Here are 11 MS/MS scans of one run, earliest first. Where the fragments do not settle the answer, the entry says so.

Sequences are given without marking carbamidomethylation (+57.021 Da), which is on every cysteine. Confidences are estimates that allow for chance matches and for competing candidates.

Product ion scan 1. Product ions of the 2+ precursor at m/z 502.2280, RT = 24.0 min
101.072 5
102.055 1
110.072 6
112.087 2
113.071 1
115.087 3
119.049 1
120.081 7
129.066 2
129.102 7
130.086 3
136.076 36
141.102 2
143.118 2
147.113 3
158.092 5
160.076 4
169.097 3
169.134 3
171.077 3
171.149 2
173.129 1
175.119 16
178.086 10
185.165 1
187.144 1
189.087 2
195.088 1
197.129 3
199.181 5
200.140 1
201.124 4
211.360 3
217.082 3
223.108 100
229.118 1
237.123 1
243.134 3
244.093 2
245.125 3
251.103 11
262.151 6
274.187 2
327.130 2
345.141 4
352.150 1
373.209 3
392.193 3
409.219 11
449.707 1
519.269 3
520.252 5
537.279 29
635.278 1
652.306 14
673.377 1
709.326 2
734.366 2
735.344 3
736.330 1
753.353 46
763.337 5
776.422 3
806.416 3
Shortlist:
1. SYTDQFSR: high, 99%
Calculated monoisotopic mass: 1002.4407 Da
Backbone bonds with an ion: 6 of 7
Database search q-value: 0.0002
Source protein: Tight junction protein 1 (TJP1, Q07157)
Taxon: Homo sapiens
Observed mass: 1002.441 Da
Cleavage: one end was not made by the enzyme
Ions assigned:
| m/z | ion |
|---|---|
| 175.119 | y1+ |
| 262.151 | y2+ |
| 409.219 | y3+ |
| 537.279 | y4+ |
| 652.306 | y5+ |
| 753.353 | y6+ |
| 251.103 | b2+ |
| 352.150 | b3+ |
| 158.092 | y1-NH3+ |
| 245.125 | y2-NH3+ |
| 392.193 | y3-NH3+ |
| 519.269 | y4-H2O+ |
| 520.252 | y4-NH3+ |
| 635.278 | y5-NH3+ |
| 735.344 | y6-H2O+ |
| 736.330 | y6-NH3+ |
| 449.707 | y7-H2O++ |
| 223.108 | a2+ |
| 189.087 | int. TD-CO |
| 217.082 | int. TD |
| 244.093 | int. DQ |
| 327.130 | int. TDQ-H2O |
| 345.141 | int. TDQ |
| 101.072 | Q immonium |
| 112.087 | R-NH3 immonium |
| 120.081 | F immonium |
| 136.076 | Y immonium |

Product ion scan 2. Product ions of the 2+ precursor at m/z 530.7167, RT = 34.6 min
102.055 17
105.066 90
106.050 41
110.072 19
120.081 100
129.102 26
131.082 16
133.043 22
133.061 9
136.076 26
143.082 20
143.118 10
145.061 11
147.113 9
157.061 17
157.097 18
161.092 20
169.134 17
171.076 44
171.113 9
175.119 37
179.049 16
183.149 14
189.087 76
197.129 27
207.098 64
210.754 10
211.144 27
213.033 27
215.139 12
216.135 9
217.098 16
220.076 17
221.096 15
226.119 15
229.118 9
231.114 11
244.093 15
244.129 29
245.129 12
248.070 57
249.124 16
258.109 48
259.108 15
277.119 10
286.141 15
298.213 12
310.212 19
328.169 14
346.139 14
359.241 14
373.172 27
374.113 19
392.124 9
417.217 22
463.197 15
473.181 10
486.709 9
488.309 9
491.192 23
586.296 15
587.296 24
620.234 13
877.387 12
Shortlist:
1. SCSGVEFSTS: high, 99%
Calculated monoisotopic mass: 1059.4179 Da
Backbone bonds with an ion: 6 of 9
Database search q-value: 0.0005
Observed mass: 1059.419 Da
Cleavage: one end was not made by the enzyme
Ions assigned:
| m/z | ion |
|---|---|
| 106.050 | y1+ |
| 207.098 | y2+ |
| 248.070 | b2+ |
| 392.124 | b4+ |
| 491.192 | b5+ |
| 620.234 | b6+ |
| 189.087 | y2-H2O+ |
| 374.113 | b4-H2O+ |
| 473.181 | b5-H2O+ |
| 220.076 | a2+ |
| 463.197 | a5+ |
| 226.119 | int. SGV-H2O |
| 244.129 | int. SGV |
| 286.141 | int. GVE |
| 373.172 | int. SGVE |
| 102.055 | E immonium |
| 120.081 | F immonium |
| 133.043 | C(cam) immonium |

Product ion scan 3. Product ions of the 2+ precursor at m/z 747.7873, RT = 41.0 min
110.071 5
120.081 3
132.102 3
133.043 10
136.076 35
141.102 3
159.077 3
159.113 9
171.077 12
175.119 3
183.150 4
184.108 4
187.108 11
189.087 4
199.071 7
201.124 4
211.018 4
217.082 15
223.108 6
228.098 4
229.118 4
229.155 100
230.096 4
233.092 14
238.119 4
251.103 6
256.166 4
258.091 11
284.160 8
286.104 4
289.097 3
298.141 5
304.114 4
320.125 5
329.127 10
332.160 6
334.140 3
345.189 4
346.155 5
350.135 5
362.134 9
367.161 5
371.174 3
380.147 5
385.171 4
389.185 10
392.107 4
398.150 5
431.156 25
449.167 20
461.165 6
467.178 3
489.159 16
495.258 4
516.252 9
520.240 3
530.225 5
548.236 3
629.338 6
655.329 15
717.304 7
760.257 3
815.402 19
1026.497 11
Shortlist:
1. GTSEDCQPCACPL: medium, 80%
Observed mass: 1493.560 Da
Ions assigned:
| m/z | ion |
|---|---|
| 132.102 | y1+ |
| 229.155 | y2+ |
| 389.185 | y3+ |
| 717.304 | y6+ |
| 159.077 | b2+ |
| 371.174 | y3-H2O+ |
| 228.098 | b3-H2O+ |
| 760.257 | b7-H2O+ |
| 329.127 | int. PCA |
| 392.107 | int. CAC |
| 489.159 | int. PCAC |
| 133.043 | C(cam) immonium |

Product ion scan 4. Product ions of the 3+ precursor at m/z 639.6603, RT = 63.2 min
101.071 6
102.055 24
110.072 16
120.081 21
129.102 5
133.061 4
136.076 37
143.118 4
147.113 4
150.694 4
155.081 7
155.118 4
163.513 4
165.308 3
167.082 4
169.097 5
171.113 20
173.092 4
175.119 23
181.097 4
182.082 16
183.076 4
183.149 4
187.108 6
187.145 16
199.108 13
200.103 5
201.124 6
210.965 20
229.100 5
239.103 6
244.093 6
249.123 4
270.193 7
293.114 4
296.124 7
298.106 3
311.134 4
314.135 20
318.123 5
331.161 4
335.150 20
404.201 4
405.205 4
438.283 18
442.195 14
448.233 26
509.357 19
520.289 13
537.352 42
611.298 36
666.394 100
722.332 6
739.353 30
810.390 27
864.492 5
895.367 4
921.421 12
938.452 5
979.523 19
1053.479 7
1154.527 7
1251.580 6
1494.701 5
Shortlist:
1. RLPAVEPTDQAQYLCR: high, 99%
Calculated monoisotopic mass: 1915.9574 Da
Backbone bonds with an ion: 13 of 15
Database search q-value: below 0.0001
Source protein: Basement membrane-specific heparan sulfate proteoglycan core protein (HSPG2, P98160)
Taxon: Homo sapiens
Observed mass: 1915.959 Da
Cleavage: one end was not made by the enzyme
Ions assigned:
| m/z | ion |
|---|---|
| 175.119 | y1+ |
| 335.150 | y2+ |
| 448.233 | y3+ |
| 611.298 | y4+ |
| 739.353 | y5+ |
| 810.390 | y6+ |
| 938.452 | y7+ |
| 1053.479 | y8+ |
| 1154.527 | y9+ |
| 1251.580 | y10+ |
| 270.193 | b2+ |
| 438.283 | b4+ |
| 537.352 | b5+ |
| 666.394 | b6+ |
| 864.492 | b8+ |
| 979.523 | b9+ |
| 318.123 | y2-NH3+ |
| 722.332 | y5-NH3+ |
| 921.421 | y7-NH3+ |
| 509.357 | a5+ |
| 143.118 | int. AV-CO |
| 169.097 | int. PA |
| 171.113 | int. AV |
| 181.097 | int. PT-H2O |
| 199.108 | int. PT |
| 200.103 | int. QA |
| 244.093 | int. DQ |
| 296.124 | int. PTD-H2O |
| 314.135 | int. PTD |
| 442.195 | int. PTDQ |
| 101.071 | Q immonium |
| 102.055 | E immonium |
| 136.076 | Y immonium |

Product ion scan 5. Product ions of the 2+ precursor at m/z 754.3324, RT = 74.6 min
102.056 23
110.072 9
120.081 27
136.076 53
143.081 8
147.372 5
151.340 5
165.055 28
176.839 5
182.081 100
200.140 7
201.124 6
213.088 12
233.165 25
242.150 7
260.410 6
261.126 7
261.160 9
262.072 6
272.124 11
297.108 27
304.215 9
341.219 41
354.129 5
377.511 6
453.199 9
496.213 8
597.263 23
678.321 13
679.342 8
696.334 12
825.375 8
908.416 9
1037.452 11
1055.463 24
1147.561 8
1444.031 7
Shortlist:
1. SDGVHTVETEVGDY: high, 99%
Calculated monoisotopic mass: 1506.6474 Da
Backbone bonds with an ion: 8 of 13
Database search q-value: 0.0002
Source protein: Transmembrane emp24 domain-containing protein 5 (TMED5, Q9Y3A6)
Taxon: Homo sapiens
Observed mass: 1506.650 Da
Cleavage: one end was not made by the enzyme
Ions assigned:
| m/z | ion |
|---|---|
| 182.081 | y1+ |
| 297.108 | y2+ |
| 354.129 | y3+ |
| 453.199 | y4+ |
| 496.213 | b5+ |
| 597.263 | b6+ |
| 696.334 | b7+ |
| 825.375 | b8+ |
| 1055.463 | b10+ |
| 678.321 | b7-H2O+ |
| 908.416 | b9-H2O+ |
| 1037.452 | b10-H2O+ |
| 201.124 | int. TV |
| 272.124 | int. DGV |
| 102.056 | E immonium |
| 110.072 | H immonium |
| 136.076 | Y immonium |

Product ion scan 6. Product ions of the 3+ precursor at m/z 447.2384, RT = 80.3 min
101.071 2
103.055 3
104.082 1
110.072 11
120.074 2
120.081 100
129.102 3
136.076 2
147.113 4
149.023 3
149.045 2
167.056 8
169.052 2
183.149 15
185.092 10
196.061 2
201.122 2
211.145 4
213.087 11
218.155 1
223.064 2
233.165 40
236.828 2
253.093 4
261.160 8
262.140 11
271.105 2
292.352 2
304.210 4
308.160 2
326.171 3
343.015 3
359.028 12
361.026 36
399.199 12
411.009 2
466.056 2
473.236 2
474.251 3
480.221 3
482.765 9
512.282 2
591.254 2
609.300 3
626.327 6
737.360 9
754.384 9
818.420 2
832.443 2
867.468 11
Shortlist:
1. FIDPLQNLHDK: high, 99%
Calculated monoisotopic mass: 1338.6932 Da
Backbone bonds with an ion: 9 of 10
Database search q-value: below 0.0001
Source protein: Endophilin-A1 (SH3GL2, Q99962)
Taxon: Homo sapiens
Observed mass: 1338.693 Da
Cleavage: one end was not made by the enzyme
Ions assigned:
| m/z | ion |
|---|---|
| 147.113 | y1+ |
| 262.140 | y2+ |
| 399.199 | y3+ |
| 512.282 | y4+ |
| 626.327 | y5+ |
| 754.384 | y6+ |
| 867.468 | y7+ |
| 482.765 | y8++ |
| 261.160 | b2+ |
| 473.236 | b4+ |
| 129.102 | y1-H2O+ |
| 609.300 | y5-NH3+ |
| 737.360 | y6-NH3+ |
| 474.251 | y8-NH3++ |
| 233.165 | a2+ |
| 183.149 | int. PL-CO |
| 185.092 | int. DP-CO |
| 211.145 | int. PL |
| 213.087 | int. DP |
| 253.093 | int. HD |
| 326.171 | int. IDP |
| 480.221 | int. NLHD |
| 101.071 | Q immonium |
| 110.072 | H immonium |
| 120.081 | F immonium |

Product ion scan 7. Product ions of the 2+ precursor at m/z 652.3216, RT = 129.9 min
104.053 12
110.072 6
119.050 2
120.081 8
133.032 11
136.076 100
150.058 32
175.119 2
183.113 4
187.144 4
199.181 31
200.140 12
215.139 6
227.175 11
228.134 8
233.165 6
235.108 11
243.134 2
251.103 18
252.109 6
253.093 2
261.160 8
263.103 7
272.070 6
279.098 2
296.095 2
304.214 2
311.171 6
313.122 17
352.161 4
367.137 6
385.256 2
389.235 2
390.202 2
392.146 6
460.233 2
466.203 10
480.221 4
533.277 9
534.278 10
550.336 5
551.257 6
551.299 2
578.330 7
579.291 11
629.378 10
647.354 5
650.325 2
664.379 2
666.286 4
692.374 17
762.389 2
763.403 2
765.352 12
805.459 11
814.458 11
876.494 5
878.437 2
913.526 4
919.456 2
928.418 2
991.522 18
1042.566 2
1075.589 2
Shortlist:
1. LIVDHNIADYM: high, 99%
Calculated monoisotopic mass: 1302.6278 Da
Backbone bonds with an ion: 7 of 10
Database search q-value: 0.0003
Source protein: Pre-mRNA-processing-splicing factor 8 (PRPF8, Q6P2Q9)
Taxon: Homo sapiens
Observed mass: 1302.629 Da
Cleavage: one end was not made by the enzyme
Ions assigned:
| m/z | ion |
|---|---|
| 150.058 | y1+ |
| 313.122 | y2+ |
| 227.175 | b2+ |
| 578.330 | b5+ |
| 692.374 | b6+ |
| 805.459 | b7+ |
| 876.494 | b8+ |
| 991.522 | b9+ |
| 199.181 | a2+ |
| 550.336 | a5+ |
| 664.379 | a6+ |
| 200.140 | int. NI-CO |
| 228.134 | int. NI |
| 251.103 | int. DY-CO |
| 252.109 | int. HN |
| 253.093 | int. DH |
| 279.098 | int. DY |
| 352.161 | int. VDH |
| 367.137 | int. DHN |
| 466.203 | int. VDHN |
| 480.221 | int. DHNI |
| 104.053 | M immonium |
| 110.072 | H immonium |
| 136.076 | Y immonium |

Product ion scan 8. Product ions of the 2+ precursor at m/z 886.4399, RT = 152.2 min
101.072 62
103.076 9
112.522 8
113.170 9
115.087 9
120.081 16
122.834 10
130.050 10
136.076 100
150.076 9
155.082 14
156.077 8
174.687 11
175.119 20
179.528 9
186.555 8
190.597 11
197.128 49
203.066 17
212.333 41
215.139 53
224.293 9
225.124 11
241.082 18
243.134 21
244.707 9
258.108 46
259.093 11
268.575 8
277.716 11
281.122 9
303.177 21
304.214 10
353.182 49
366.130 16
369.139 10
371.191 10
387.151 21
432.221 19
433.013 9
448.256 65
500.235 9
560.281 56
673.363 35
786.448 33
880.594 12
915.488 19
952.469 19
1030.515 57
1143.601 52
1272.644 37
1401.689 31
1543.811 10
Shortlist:
1. EIQEEIDELLQEQR: high, 99%
Calculated monoisotopic mass: 1770.8636 Da
Backbone bonds with an ion: 12 of 13
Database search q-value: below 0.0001
Source protein: Amyloid beta precursor like protein 2 (APLP2, Q06481)
Taxon: Homo sapiens
Observed mass: 1770.865 Da
Cleavage: one end was not made by the enzyme
Ions assigned:
| m/z | ion |
|---|---|
| 175.119 | y1+ |
| 303.177 | y2+ |
| 432.221 | y3+ |
| 560.281 | y4+ |
| 673.363 | y5+ |
| 786.448 | y6+ |
| 915.488 | y7+ |
| 1030.515 | y8+ |
| 1143.601 | y9+ |
| 1272.644 | y10+ |
| 1401.689 | y11+ |
| 243.134 | b2+ |
| 371.191 | b3+ |
| 500.235 | b4+ |
| 225.124 | b2-H2O+ |
| 353.182 | b3-H2O+ |
| 215.139 | a2+ |
| 241.082 | int. EE-H2O |
| 258.108 | int. QE |
| 259.093 | int. EE |
| 369.139 | int. QEE-H2O |
| 387.151 | int. QEE |
| 101.072 | Q immonium |

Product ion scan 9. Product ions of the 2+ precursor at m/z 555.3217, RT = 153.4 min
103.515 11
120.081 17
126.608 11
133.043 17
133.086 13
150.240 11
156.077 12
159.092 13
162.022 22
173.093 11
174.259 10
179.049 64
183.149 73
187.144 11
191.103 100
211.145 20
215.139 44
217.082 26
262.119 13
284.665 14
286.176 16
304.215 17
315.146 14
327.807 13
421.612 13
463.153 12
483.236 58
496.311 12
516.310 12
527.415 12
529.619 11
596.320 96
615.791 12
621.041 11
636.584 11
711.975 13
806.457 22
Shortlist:
1. LPAWQPILTA: medium, 80%
Observed mass: 1108.629 Da
Ions assigned:
| m/z | ion |
|---|---|
| 191.103 | y2+ |
| 211.145 | b2+ |
| 596.320 | b5+ |
| 806.457 | b7+ |
| 173.093 | y2-H2O+ |
| 286.176 | y3-H2O+ |
| 496.311 | y5-H2O+ |
| 183.149 | a2+ |
| 187.144 | int. LT-CO |
| 215.139 | int. LT |
| 315.146 | int. WQ |
| 483.236 | int. PAWQ |
| 159.092 | W immonium |

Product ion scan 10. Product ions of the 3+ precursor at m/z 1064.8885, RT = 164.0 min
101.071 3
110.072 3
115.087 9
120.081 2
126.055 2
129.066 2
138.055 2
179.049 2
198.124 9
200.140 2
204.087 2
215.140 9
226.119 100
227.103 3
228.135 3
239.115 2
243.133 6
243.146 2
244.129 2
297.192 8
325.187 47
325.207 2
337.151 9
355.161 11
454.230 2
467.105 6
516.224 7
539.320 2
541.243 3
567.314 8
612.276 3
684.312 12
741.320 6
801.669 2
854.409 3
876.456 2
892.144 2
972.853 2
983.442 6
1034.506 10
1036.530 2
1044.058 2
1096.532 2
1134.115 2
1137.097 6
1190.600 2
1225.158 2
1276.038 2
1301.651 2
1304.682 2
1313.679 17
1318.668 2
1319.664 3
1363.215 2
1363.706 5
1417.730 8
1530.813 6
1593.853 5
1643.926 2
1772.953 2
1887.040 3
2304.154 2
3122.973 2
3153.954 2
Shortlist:
1. LEPQVPEQWAELELIVQRPGPVPAHSLC: fairly high, 90%
Calculated monoisotopic mass: 3191.6438 Da
Backbone bonds with an ion: 13 of 27
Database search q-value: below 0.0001
Source protein: Laminin subunit beta-2 (LAMB2, P55268)
Taxon: Homo sapiens
Observed mass: 3191.644 Da
Cleavage: one end was not made by the enzyme
Ions assigned:
| m/z | ion |
|---|---|
| 179.049 | y1+ |
| 516.224 | y4+ |
| 684.312 | y6+ |
| 1034.506 | y10+ |
| 1190.600 | y11+ |
| 1318.668 | y12+ |
| 1417.730 | y13+ |
| 1530.813 | y14+ |
| 1643.926 | y15+ |
| 1772.953 | y16+ |
| 1313.679 | y23++ |
| 1363.215 | y24++ |
| 243.133 | b2+ |
| 567.314 | b5+ |
| 1301.651 | y12-NH3+ |
| 1304.682 | y23-H2O++ |
| 215.140 | a2+ |
| 539.320 | a5+ |
| 325.187 | int. PQV |
| 337.151 | int. EPQ-H2O |
| 355.161 | int. EPQ |
| 454.230 | int. EPQV |
| 541.243 | int. PEQW |
| 612.276 | int. PEQWA |
| 741.320 | int. PEQWAE |
| 101.071 | Q immonium |
| 110.072 | H immonium |
| 1319.664 | y12+ isotope |
| 1363.706 | y24++ isotope |

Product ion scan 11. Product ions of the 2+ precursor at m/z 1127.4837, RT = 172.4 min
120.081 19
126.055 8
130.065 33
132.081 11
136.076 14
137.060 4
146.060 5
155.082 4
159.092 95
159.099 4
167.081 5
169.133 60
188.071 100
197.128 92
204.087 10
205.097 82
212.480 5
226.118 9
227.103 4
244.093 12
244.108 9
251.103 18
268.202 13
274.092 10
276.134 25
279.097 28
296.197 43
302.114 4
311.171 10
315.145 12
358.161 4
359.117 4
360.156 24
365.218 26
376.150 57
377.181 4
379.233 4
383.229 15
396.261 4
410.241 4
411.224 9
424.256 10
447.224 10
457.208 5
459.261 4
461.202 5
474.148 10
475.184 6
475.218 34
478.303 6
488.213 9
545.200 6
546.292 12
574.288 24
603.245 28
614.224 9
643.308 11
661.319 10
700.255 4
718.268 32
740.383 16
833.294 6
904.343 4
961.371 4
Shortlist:
1. DYPVVSIEDPFDQDDWGAW: fairly high, 90%
Calculated monoisotopic mass: 2252.9538 Da
Backbone bonds with an ion: 7 of 18
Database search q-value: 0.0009
Source protein: Alpha-enolase (ENO1, P06733)
Taxon: Homo sapiens
Observed mass: 2252.953 Da
Cleavage: one end was not made by the enzyme
Ions assigned:
| m/z | ion |
|---|---|
| 205.097 | y1+ |
| 276.134 | y2+ |
| 279.097 | b2+ |
| 376.150 | b3+ |
| 475.218 | b4+ |
| 574.288 | b5+ |
| 661.319 | b6+ |
| 315.145 | y3-H2O+ |
| 457.208 | b4-H2O+ |
| 643.308 | b6-H2O+ |
| 251.103 | a2+ |
| 447.224 | a4+ |
| 546.292 | a5+ |
| 296.197 | int. PVV |
| 358.161 | int. IED |
| 359.117 | int. DQD |
| 360.156 | int. DPF |
| 383.229 | int. PVVS |
| 459.261 | int. YPVV |
| 474.148 | int. DQDD |
| 475.184 | int. DPFD |
| 488.213 | int. PFDQ |
| 545.200 | int. QDDW |
| 603.245 | int. PFDQD |
| 718.268 | int. PFDQDD |
| 120.081 | F immonium |
| 136.076 | Y immonium |
| 159.092 | W immonium |

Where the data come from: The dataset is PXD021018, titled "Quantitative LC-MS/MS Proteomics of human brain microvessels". The sample comes from Homo sapiens. Digestion protease: trypsin. Acquisition: HCD on Q Exactive HF.